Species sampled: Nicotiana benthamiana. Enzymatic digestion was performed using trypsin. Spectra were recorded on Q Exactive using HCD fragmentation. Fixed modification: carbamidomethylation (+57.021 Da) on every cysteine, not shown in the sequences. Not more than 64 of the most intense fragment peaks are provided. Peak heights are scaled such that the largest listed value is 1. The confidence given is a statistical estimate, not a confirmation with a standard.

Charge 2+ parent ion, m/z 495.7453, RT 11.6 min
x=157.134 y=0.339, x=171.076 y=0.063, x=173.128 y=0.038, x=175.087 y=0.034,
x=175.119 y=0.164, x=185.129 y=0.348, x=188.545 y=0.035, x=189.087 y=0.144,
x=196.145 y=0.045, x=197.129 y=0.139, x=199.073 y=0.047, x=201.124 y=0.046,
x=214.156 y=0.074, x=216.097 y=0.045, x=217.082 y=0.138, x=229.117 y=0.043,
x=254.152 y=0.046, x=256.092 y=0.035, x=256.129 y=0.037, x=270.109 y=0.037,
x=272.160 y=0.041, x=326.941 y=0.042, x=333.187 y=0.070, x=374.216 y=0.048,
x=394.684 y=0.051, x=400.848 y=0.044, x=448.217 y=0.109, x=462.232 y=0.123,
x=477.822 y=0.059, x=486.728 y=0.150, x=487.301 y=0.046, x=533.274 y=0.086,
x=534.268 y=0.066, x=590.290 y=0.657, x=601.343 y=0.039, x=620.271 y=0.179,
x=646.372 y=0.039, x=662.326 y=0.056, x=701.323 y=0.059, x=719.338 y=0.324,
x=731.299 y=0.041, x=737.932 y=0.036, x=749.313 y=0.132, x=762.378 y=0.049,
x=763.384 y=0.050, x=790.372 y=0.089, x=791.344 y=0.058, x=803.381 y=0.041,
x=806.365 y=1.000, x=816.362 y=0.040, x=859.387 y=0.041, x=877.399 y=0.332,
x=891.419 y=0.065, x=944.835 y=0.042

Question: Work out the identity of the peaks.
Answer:
* 175.119 = y1 +R
* 333.187 = y3 +TG
* 462.232 = y4 +E
* 533.274 = y5 +A
* 590.290 = y6 +G
* 719.338 = y7 +E
* 806.365 = y8 +S
* 877.399 = y9 +A
* 185.129 = b2 +LA
* 272.160 = b3 +S
* 816.362 = b9
* 701.323 = y7-H2O
* 394.684 = y8-H2O 2+
* 859.387 = y9-H2O
* 254.152 = b3-H2O
* 157.134 = a2
* 189.087 = int. SE-CO
* 199.073 = int. SE-H2O
* 217.082 = int. SE

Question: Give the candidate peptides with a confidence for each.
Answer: LASEGAETGR (99%)

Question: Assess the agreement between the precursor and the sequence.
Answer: The calculated value is m/z 495.7462, and the resulting error is -1.8 ppm.

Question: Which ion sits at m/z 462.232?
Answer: The signal at m/z 462.232 corresponds to y4, namely the last 4 residues (ETGR), charge 1+.

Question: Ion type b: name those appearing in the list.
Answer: b2, b3 and b9.